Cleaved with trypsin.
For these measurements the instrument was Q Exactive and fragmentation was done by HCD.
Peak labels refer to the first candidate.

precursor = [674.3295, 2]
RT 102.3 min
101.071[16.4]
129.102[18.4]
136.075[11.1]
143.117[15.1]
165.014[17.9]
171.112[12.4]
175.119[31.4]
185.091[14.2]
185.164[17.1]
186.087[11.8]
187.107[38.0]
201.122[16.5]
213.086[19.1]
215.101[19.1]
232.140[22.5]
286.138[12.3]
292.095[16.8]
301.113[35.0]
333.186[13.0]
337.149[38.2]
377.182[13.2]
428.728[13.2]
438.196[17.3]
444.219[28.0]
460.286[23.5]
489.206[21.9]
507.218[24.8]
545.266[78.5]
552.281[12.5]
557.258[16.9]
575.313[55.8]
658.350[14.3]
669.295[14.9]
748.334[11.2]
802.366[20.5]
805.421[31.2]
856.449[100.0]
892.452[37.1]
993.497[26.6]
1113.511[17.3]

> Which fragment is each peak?
575.313,y5
337.149,b3-H2O
892.452,y8
175.119,y1
805.421,y7
993.497,y9
460.286,y4
438.196,b4-H2O
101.071,imm(Q)
552.281,y10-H2O++

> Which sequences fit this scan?
EPQTSMVN(deam)SVVR
Conf.: high, 99%

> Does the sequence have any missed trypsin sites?
Missed sites: 0.